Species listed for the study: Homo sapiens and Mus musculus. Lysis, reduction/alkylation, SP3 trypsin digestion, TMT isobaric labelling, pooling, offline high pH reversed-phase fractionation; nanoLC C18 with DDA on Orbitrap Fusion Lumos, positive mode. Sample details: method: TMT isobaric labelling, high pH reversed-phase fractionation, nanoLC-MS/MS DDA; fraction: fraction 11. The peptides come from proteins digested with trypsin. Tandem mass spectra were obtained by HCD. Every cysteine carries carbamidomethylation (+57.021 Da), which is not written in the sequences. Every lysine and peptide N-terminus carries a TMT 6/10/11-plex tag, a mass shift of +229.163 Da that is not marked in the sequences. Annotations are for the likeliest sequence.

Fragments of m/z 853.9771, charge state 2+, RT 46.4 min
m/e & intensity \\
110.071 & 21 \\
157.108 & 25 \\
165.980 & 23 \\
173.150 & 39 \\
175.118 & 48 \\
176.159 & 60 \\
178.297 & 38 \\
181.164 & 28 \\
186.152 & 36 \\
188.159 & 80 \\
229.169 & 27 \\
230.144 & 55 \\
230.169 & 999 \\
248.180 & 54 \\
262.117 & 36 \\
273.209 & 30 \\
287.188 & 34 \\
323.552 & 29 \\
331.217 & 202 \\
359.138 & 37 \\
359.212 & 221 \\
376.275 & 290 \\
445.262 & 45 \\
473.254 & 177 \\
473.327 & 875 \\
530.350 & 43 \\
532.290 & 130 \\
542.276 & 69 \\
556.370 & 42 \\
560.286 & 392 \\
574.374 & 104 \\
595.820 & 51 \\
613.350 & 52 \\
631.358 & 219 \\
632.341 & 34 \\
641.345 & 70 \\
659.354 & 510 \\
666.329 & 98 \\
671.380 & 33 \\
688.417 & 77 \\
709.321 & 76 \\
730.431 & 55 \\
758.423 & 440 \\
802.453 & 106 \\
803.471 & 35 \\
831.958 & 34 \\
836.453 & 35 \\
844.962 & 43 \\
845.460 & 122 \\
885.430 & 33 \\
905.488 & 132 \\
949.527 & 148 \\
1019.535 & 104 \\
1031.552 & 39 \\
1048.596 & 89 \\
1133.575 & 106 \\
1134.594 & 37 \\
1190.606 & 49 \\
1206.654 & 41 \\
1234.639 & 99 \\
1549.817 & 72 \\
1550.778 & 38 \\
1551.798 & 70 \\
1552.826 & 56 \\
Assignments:
376.275: y1 +K
473.327: y2 +P
574.374: y3 +T
688.417: y4 +N
802.453: y5 +N
949.527: y6 +F
1048.596: y7 +V
359.212: b1 +E
473.254: b2 +N
560.286: b3 +S
659.354: b4 +V
758.423: b5 +V
905.488: b6 +F
1019.535: b7 +N
1133.575: b8 +N
542.276: b3-H2O
641.345: b4-H2O
331.217: a1
445.262: a2
532.290: a3
631.358: a4
730.431: a5
844.962: precursor-H2O^2+
845.460: precursor-NH3^2+
262.117: int FN
230.169: tag ion
Candidate: ENSVVFNNTPK, 0.99
Modifications: only the fixed ones
Elemental formula: C70[13C]8H125N17[15N]2O23
Calculated mass: 1705.9405 Da
Share of listed intensity explained: 77%
Backbone bonds with an ion: 10 of 10
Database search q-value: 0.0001
Precursor neutral mass: 1705.940 Da